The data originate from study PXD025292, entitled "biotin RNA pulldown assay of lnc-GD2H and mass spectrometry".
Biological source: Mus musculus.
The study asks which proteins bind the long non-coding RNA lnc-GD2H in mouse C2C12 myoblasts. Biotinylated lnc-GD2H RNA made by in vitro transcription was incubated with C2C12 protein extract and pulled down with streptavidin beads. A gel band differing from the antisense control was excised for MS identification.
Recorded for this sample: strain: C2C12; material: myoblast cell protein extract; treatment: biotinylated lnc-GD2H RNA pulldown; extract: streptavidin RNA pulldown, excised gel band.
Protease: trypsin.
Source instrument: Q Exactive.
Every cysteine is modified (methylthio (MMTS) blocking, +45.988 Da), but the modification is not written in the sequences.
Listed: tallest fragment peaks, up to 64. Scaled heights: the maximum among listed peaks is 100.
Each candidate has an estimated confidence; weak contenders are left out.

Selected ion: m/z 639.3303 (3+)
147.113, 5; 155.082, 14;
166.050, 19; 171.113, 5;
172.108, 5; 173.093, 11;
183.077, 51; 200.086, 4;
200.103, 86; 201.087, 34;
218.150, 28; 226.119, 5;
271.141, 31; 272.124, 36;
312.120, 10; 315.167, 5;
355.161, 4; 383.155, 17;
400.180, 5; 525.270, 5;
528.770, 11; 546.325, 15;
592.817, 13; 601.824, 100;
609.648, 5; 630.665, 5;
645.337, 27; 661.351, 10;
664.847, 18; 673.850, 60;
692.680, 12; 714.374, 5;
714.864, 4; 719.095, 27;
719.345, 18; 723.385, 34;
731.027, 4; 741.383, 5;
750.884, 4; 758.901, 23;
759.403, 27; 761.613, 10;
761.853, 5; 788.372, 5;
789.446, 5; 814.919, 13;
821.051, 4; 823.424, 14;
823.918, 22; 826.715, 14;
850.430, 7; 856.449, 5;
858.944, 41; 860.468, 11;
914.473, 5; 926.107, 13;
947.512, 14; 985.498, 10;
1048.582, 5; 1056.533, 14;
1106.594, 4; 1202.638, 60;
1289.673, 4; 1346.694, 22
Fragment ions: 147.113 -> y(1), 218.150 -> y(2), 546.325 -> y(5), 661.351 -> y(6), 789.446 -> y(7), 947.512 -> y(9), 1202.638 -> y(12), 601.824 -> y(12)^2, 1289.673 -> y(13), 645.337 -> y(13)^2, 1346.694 -> y(14), 673.850 -> y(14)^2, 723.385 -> y(15)^2, 758.901 -> y(16)^2, 823.424 -> y(17)^2, 858.944 -> y(18)^2, 200.103 -> b(2), 271.141 -> b(3), 400.180 -> b(4), 592.817 -> y(12)-18^2, 664.847 -> y(14)-18^2, 714.374 -> y(15)-18^2, 714.864 -> y(15)-17^2, 814.919 -> y(17)-17^2, 850.430 -> y(18)-17^2, 183.077 -> b(2)-17, 383.155 -> b(4)-17, 172.108 -> a(2), 155.082 -> internal PG, 171.113 -> internal AV, 173.093 -> internal AE-28, 201.087 -> internal AE, 272.124 -> internal AEA, 315.167 -> internal AKD, 759.403 -> y(16)^2 M+1
Peptide: AQAEAVGSPGTSAKDKAEAK (0.99)
Formula: C79H134N24O31
Precursor error: +2.3 ppm
Neutral mass: 1914.969 Da